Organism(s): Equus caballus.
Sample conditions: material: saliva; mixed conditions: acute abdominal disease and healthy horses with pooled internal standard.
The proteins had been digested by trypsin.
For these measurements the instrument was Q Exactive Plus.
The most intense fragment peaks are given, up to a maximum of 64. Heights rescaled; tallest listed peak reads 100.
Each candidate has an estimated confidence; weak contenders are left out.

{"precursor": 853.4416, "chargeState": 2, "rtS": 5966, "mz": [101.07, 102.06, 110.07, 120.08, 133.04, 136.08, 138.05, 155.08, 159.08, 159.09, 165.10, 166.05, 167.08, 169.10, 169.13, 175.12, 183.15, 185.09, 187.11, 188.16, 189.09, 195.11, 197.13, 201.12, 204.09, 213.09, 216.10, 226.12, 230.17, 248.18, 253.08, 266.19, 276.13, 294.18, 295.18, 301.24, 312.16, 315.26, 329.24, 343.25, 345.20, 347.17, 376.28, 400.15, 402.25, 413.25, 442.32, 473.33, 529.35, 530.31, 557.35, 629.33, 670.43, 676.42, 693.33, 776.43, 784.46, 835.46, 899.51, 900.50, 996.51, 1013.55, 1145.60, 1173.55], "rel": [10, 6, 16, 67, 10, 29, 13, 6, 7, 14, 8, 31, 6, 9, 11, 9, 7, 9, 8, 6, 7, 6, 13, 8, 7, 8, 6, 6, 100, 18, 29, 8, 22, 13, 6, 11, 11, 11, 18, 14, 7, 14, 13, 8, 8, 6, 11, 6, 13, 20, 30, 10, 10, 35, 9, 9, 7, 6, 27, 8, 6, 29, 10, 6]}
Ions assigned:
- 166.05: y1
- 253.08: y2
- 400.15: y3
- 693.33: y6
- 329.24: b1
- 442.32: b2
- 557.35: b3
- 670.43: b4
- 784.46: b5
- 899.51: b6
- 1013.55: b7
- 102.06: y1-CH4SO
- 189.09: y2-CH4SO
- 629.33: y6-CH4SO
- 996.51: b7-NH3
- 301.24: a1
- 529.35: a3
- 294.18: internal PPV
- 120.08: imm(F)
- 230.17: intact tag
Plausible peptides:
  [TMT6plex]-VLDINDNPPVFSM[Oxidation] 99%
Modified residues: a TMT 6/10/11-plex tag on the N-terminus and oxidation on M13
Monoisotopic mass: 1704.8596 Da
Mass error: +5.3 ppm
Matched intensity: 49%
Bond coverage: 10 of 12
Measured neutral mass: 1704.869 Da
Termini: one end was not made by the enzyme